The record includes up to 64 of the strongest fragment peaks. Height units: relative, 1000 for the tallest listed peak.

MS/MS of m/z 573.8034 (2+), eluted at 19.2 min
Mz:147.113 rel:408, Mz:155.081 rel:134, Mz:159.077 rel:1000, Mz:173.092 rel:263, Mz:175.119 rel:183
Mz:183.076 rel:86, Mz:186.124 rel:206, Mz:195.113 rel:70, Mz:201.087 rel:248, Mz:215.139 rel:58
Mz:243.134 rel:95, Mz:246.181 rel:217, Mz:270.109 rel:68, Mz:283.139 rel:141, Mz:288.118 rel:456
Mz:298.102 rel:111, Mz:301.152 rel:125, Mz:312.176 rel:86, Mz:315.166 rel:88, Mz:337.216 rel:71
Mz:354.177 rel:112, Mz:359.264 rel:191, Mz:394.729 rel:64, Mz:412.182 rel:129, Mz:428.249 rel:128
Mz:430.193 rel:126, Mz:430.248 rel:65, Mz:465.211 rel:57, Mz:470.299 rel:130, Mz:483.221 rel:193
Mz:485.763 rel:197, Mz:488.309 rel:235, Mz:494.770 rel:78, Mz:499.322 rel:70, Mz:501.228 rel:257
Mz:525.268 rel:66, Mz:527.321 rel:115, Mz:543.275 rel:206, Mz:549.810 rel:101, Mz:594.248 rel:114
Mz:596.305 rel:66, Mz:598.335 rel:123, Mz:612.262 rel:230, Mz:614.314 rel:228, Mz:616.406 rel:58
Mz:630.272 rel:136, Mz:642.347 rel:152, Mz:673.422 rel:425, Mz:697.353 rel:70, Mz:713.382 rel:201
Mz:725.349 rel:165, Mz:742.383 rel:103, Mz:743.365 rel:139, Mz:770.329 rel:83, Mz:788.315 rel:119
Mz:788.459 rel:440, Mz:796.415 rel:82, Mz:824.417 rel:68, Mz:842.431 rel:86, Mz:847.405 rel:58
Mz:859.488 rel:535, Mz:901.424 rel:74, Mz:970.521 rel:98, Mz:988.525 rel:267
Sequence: SAEADGKELVK
How sure: firm, 99%
Chemical formula: C48H83N13O19 | Theoretical neutral mass: 1145.5928 Da | Precursor error: -0.5 ppm | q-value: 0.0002 | Protein's organism: Madurella mycetomatis | Observed mass: 1145.592 Da | Stretches of unproven order: S1-A2
Peak identities:
Mz:147.113 rel:408 assignment:y1, Mz:155.081 rel:134 assignment:n/a, Mz:159.077 rel:1000 assignment:b2, Mz:173.092 rel:263 assignment:int. AE-CO, Mz:175.119 rel:183 assignment:n/a
Mz:183.076 rel:86 assignment:int. AE-H2O, Mz:186.124 rel:206 assignment:int. GK, Mz:195.113 rel:70 assignment:n/a, Mz:201.087 rel:248 assignment:int. AE, Mz:215.139 rel:58 assignment:int. EL-CO
Mz:243.134 rel:95 assignment:int. EL, Mz:246.181 rel:217 assignment:y2, Mz:270.109 rel:68 assignment:b3-H2O, Mz:283.139 rel:141 assignment:n/a, Mz:288.118 rel:456 assignment:b3
Mz:298.102 rel:111 assignment:n/a, Mz:301.152 rel:125 assignment:int. DGK, Mz:312.176 rel:86 assignment:n/a, Mz:315.166 rel:88 assignment:int. GKE, Mz:337.216 rel:71 assignment:y6^2
Mz:354.177 rel:112 assignment:n/a, Mz:359.264 rel:191 assignment:y3, Mz:394.729 rel:64 assignment:y7^2, Mz:412.182 rel:129 assignment:n/a, Mz:428.249 rel:128 assignment:int. GKEL
Mz:430.193 rel:126 assignment:int. DGKE, Mz:430.248 rel:65 assignment:y8^2, Mz:465.211 rel:57 assignment:n/a, Mz:470.299 rel:130 assignment:y4-H2O, Mz:483.221 rel:193 assignment:n/a
Mz:485.763 rel:197 assignment:y9-H2O^2, Mz:488.309 rel:235 assignment:y4, Mz:494.770 rel:78 assignment:y9^2, Mz:499.322 rel:70 assignment:n/a, Mz:501.228 rel:257 assignment:n/a
Mz:525.268 rel:66 assignment:n/a, Mz:527.321 rel:115 assignment:n/a, Mz:543.275 rel:206 assignment:n/a, Mz:549.810 rel:101 assignment:n/a, Mz:594.248 rel:114 assignment:n/a
Mz:596.305 rel:66 assignment:n/a, Mz:598.335 rel:123 assignment:n/a, Mz:612.262 rel:230 assignment:n/a, Mz:614.314 rel:228 assignment:n/a, Mz:616.406 rel:58 assignment:y5
Mz:630.272 rel:136 assignment:n/a, Mz:642.347 rel:152 assignment:n/a, Mz:673.422 rel:425 assignment:y6, Mz:697.353 rel:70 assignment:n/a, Mz:713.382 rel:201 assignment:n/a
Mz:725.349 rel:165 assignment:n/a, Mz:742.383 rel:103 assignment:n/a, Mz:743.365 rel:139 assignment:n/a, Mz:770.329 rel:83 assignment:b8-H2O, Mz:788.315 rel:119 assignment:n/a
Mz:788.459 rel:440 assignment:y7, Mz:796.415 rel:82 assignment:n/a, Mz:824.417 rel:68 assignment:n/a, Mz:842.431 rel:86 assignment:n/a, Mz:847.405 rel:58 assignment:n/a
Mz:859.488 rel:535 assignment:y8, Mz:901.424 rel:74 assignment:b9, Mz:970.521 rel:98 assignment:y9-H2O, Mz:988.525 rel:267 assignment:y9

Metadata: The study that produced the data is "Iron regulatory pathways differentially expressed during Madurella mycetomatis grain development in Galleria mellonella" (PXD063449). Material from Madurella mycetomatis was analysed. Conditions of this sample: strain: MM55; material: mycelia; treatment: iron limitation; time: 7 days; medium: iron-deplete yeast nitrogen base with glucose and glutamine, pH 6.5; extract: SDS lysate, FASP tryptic digest. The proteins had been digested by trypsin. Note that the data were acquired on Q Exactive with HCD fragmentation.